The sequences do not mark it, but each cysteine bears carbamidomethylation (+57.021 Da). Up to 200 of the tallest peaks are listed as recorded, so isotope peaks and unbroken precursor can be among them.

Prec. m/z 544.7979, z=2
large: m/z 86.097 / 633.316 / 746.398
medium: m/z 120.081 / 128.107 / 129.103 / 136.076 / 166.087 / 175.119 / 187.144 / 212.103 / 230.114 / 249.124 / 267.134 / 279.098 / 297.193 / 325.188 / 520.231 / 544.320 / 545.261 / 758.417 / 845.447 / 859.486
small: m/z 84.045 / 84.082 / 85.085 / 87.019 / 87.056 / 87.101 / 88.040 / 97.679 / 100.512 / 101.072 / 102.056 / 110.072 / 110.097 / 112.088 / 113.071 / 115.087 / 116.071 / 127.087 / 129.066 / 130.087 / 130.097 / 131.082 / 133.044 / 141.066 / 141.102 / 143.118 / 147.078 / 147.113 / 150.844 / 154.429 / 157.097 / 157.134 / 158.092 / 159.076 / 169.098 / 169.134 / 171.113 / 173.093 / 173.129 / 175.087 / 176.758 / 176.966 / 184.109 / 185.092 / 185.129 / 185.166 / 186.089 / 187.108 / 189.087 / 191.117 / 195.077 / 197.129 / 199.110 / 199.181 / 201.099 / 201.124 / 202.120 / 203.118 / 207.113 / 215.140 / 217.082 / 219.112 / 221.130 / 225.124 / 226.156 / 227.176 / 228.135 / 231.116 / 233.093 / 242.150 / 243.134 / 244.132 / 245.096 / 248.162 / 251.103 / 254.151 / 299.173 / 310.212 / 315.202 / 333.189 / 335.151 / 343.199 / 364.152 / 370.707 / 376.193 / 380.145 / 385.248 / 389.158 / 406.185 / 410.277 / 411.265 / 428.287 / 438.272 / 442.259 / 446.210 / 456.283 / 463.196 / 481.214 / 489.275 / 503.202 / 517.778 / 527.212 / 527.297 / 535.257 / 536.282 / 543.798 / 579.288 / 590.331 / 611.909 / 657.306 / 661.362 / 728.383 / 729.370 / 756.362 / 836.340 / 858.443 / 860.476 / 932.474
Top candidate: AGTILINACR
Conf.: confident, 99%
PTMs: only the fixed ones
Calculated monoisotopic mass: 1087.5808 Da
Bond coverage: 8 of 9
Species: Enterobacter cloacae
Precursor neutral mass: 1087.581 Da
Order not shown by the fragments: A1-G2
What each peak is:
86.097,imm L/I
87.056,imm N
87.101,imm L/I iso1
101.072,a2
112.088,imm R-NH3
129.066,b2
131.082,internal GT-CO
133.044,imm C(cam)
141.066,internal GT-H2O
158.092,y1-NH3
159.076,internal GT
175.119,y1
186.089,internal NA
187.144,internal TI-CO
197.129,internal TI-H2O
199.181,internal IL-CO
202.120,a3
212.103,b3-H2O
215.140,internal TI
227.176,internal IL
228.135,internal IN
230.114,b3
231.116,b3 iso1
299.173,internal INA
315.202,a4
325.188,b4-H2O
335.151,y2
343.199,b4
385.248,internal GTIL
389.158,y3-NH3
406.185,y3
428.287,a5
438.272,b5-H2O
456.283,b5
503.202,y4-NH3
520.231,y4
536.282,parent-NH3++
633.316,y5
729.370,y6-NH3
746.398,y6
859.486,y7

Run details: The sample comes from Enterobacter cloacae. Sample conditions: strain: ATCC 23355; material: cell lysate; extract: streptavidin enrichment of click-labelled proteins. Digestion was done with trypsin. The data come from Q Exactive Plus. The software merged each recognised isotope cluster into one peak at charge 1.